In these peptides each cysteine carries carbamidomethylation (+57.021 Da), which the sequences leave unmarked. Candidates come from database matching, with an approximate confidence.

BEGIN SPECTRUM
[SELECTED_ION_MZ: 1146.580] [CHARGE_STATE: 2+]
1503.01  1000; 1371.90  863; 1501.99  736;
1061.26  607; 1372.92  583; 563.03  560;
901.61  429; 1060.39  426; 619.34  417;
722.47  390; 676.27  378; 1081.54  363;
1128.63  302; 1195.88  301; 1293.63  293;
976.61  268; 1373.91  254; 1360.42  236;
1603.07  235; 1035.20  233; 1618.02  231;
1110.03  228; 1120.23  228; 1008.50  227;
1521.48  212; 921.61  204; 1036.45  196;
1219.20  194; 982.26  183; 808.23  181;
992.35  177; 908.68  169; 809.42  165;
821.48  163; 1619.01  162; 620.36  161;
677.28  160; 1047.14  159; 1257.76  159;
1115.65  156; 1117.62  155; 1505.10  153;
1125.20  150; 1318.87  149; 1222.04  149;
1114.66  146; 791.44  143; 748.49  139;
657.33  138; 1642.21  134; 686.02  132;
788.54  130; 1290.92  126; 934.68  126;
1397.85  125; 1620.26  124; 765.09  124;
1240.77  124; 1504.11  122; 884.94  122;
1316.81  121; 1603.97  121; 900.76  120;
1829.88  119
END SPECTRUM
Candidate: [+43.0058]-EGFDALDPFIPILVSNYNPK
Estimated confidence: 0.90
Modified residues: carbamylation on the N-terminus
Chemical formula: C107H158N24O32
Calculated monoisotopic mass: 2291.1474 Da
Matched intensity: 23%
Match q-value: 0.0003
From protein: Small ribosomal subunit protein mS29 (DAP3, P51398)
Species: Homo sapiens
Residues the ladder does not order: G2-A5, P8-F9, I10-I12, S15-K20
Matched peaks:
y6	722.47
y7	821.48
y8	934.68
y11	1257.76
y13	1501.99
y19++	1060.39
b5	563.03
b6	676.27
b7	791.44
b9	1035.20
y11-NH3	1240.77
b6 13C	677.28

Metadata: Species in the dataset: Homo sapiens and Mus musculus. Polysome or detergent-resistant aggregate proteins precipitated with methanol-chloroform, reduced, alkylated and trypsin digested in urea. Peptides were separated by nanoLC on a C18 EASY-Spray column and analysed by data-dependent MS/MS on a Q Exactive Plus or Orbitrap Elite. The digestion used trypsin. Low-resolution MS/MS; allow 0.5 m/z on fragment masses.